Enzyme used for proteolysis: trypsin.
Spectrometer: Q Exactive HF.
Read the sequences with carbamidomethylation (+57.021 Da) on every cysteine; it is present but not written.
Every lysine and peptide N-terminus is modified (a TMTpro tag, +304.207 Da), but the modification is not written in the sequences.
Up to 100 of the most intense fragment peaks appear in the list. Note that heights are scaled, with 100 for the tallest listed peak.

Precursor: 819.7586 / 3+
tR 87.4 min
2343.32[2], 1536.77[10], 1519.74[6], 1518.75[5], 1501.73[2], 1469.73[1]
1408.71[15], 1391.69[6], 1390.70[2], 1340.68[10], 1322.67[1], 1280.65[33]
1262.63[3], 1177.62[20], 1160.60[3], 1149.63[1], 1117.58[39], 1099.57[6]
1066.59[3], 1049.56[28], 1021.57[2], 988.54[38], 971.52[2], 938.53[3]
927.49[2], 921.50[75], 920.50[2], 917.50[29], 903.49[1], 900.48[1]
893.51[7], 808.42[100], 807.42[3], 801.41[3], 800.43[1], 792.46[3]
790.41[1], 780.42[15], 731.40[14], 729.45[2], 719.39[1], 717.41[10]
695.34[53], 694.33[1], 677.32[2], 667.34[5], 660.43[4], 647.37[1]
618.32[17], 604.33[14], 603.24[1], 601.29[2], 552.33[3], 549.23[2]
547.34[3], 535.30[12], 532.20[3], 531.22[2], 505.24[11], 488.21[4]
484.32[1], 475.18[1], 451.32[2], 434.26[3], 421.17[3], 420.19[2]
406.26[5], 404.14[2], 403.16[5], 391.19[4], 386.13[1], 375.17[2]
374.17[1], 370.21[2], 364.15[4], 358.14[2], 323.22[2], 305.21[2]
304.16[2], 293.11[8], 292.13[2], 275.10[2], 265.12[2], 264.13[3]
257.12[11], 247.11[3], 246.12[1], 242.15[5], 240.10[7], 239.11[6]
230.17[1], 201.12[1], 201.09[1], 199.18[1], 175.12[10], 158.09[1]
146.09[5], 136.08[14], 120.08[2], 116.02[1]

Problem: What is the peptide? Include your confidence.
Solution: TECLIQQYEAVSLLNSER
Probability: 99%
Lower-ranked matches: n/a

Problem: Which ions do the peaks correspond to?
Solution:
- 136.08: imm Y
- 158.09: y1-17
- 175.12: y1
- 201.09: EA internal
- 201.12: SL internal
- 242.15: IQ internal
- 257.12: QQ internal
- 264.13: QY-28 internal
- 265.12: YE-28 internal
- 275.10: YE-18 internal
- 292.13: QY internal
- 293.11: YE internal
- 304.16: y2
- 305.21: intact tag
- 364.15: YEA internal
- 370.21: IQQ internal
- 374.17: y3-17
- 391.19: y3
- 403.16: ECL internal
- 406.26: b1
- 420.19: QQY internal
- 421.17: QYE internal
- 488.21: y4-17
- 505.24: y4
- 535.30: b2
- 549.23: QQYE internal
- 601.29: y5-17
- 618.32: y5
- 667.34: a3
- 677.32: b3-18
- 695.34: b3
- 731.40: y6
- 780.42: a4
- 790.41: b4-18
- 800.43: y7-18
- 801.41: y7-17
- 808.42: b4
- 893.51: a5
- 900.48: y8-17
- 903.49: b5-18
- 917.50: y8
- 921.50: b5
- 971.52: y9-17
- 988.54: y9
- 1021.57: a6
- 1049.56: b6
- 1099.57: y10-18
- 1117.58: y10
- 1149.63: a7
- 1160.60: b7-17
- 1177.62: b7
- 1262.63: y11-18
- 1280.65: y11
- 1322.67: b8-18
- 1340.68: b8
- 1390.70: y12-18
- 1391.69: y12-17
- 1408.71: y12
- 1469.73: b9
- 1518.75: y13-18
- 1519.74: y13-17
- 1536.77: y13